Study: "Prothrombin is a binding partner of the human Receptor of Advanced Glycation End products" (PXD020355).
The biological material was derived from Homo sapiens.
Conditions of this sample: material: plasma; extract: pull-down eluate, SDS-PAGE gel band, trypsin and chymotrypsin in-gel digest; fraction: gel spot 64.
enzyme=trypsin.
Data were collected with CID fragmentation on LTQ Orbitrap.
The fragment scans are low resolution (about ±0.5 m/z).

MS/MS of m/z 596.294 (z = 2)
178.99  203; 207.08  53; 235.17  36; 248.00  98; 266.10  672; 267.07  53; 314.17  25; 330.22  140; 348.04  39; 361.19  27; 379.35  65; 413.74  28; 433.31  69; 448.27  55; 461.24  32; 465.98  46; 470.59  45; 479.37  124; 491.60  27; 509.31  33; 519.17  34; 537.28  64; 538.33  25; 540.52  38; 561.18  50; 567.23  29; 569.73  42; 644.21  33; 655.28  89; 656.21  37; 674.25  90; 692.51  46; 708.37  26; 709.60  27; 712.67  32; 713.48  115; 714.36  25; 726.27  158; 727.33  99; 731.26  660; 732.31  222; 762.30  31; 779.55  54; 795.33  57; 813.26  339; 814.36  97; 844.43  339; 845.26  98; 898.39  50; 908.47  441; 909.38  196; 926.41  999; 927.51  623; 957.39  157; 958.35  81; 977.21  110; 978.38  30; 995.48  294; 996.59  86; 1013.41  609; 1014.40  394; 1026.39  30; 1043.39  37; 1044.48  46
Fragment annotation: y1 at 178.99, a2 at 207.08, b2 at 235.17, y2-18 at 248.00, y2 at 266.10, b3-18 at 330.22, b3 at 348.04, b4 at 461.24, y4 at 465.98, y9^2 at 479.37, y5-18 at 519.17, y5 at 537.28, y5 isotope at 538.33, b6 at 655.28, y6 at 674.25, b7-18 at 708.37, b7 at 726.27, y7 at 731.26, y7 isotope at 732.31, b8-18 at 795.33, b8 at 813.26, b8 isotope at 814.36, y8 at 844.43, y8 isotope at 845.26, b9-18 at 908.47, b9-18 isotope at 909.38, b9 at 926.41, b9 isotope at 927.51, y9 at 957.39, y9 isotope at 958.35, b10-18 at 995.48, b10-18 isotope at 996.59, b10 at 1013.41, b10 isotope at 1014.40, y10-18 at 1026.39, y10 at 1044.48
Candidate: FSLLGHASISC[Carbamidomethyl] (firm)
Chemical formula: C52H82N14O16S; Source protein: C4b-binding protein alpha chain (C4BPA, P04003); Protein's organism: Homo sapiens; Measured neutral mass: 1190.573 Da; Peptide ends: one end was not made by the enzyme